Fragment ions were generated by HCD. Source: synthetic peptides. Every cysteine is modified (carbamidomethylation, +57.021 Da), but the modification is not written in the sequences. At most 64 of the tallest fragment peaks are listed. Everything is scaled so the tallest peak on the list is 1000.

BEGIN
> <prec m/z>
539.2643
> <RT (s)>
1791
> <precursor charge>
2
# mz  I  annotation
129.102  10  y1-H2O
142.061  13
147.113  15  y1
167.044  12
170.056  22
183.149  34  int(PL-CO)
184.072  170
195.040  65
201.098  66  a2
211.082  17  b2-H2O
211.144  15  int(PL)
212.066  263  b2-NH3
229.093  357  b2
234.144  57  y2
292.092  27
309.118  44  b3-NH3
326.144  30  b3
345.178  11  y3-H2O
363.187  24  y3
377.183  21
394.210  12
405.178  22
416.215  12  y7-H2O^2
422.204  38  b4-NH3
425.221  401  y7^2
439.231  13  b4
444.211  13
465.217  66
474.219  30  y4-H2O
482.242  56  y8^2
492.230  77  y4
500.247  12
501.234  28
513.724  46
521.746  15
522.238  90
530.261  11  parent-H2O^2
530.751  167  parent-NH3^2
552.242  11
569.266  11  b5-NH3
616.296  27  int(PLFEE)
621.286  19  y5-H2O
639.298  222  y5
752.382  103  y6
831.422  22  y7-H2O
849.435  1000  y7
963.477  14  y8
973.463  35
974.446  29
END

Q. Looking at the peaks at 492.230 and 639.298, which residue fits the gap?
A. For a gap of 147.068, the match is phenylalanine (F), with residue mass 147.068.

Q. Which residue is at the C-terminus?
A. Lysine (K).

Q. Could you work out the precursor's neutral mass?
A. Applying (m/z − 1.00728) × 2 yields 1076.514 Da.

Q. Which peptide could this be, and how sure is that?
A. NNPLFEESK, 0.99